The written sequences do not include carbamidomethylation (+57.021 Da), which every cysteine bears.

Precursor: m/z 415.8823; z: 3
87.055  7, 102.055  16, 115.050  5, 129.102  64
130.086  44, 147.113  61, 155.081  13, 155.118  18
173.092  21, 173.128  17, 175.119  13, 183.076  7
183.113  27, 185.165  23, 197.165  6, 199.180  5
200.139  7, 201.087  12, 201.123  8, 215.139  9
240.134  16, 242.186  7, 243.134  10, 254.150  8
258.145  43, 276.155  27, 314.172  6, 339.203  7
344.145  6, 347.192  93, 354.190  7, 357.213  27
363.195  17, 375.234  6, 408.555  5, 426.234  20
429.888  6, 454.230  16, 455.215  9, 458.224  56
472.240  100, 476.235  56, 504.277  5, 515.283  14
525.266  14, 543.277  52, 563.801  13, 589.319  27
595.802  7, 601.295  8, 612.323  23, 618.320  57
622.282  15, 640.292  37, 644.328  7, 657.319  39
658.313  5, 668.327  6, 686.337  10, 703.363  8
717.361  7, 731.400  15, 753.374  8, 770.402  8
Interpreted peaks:
  147.113 y1
  276.155 y2
  347.192 y3
  476.235 y4
  589.319 y5
  703.363 y6
  242.186 b2
  357.213 b3
  472.240 b4
  543.277 b5
  657.319 b6
  770.402 b7
  129.102 y1-H2O
  130.086 y1-NH3
  258.145 y2-H2O
  458.224 y4-H2O
  686.337 y6-NH3
  339.203 b3-H2O
  454.230 b4-H2O
  455.215 b4-NH3
  525.266 b5-H2O
  640.292 b6-NH3
  753.374 b7-NH3
  515.283 a5
  173.092 internal-EA-CO
  183.076 internal-EA-H2O
  201.087 internal-EA
  215.139 internal-LE-CO
  243.134 internal-LE
  314.172 internal-LEA
  344.145 internal-LDD
  87.055 immonium N
  102.055 immonium E
Best candidate: KLDDANLEAEK
Est. probability: 0.99
Monoisotopic mass: 1244.6248 Da
Precursor error: +0.2 ppm
Explained intensity: 70%
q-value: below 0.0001
Protein: MAR-binding filament-like protein 1-1 (KIW84_074473, A0A9D4ZZZ5)
Position in protein: 591-601
Organism: Pisum sativum
Probable second peptide in the scan: VINESLR, charge 2, m/z 415.74; its peaks: y1 175.119, y3 375.234, y4 504.277, y5 618.320, y6 731.400

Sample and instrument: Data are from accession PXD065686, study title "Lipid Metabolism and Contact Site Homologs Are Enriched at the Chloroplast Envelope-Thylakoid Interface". The biological source of the sample is Lathyrus oleraceus. Protein digestion was performed with trypsin. Spectra were acquired on Orbitrap Eclipse.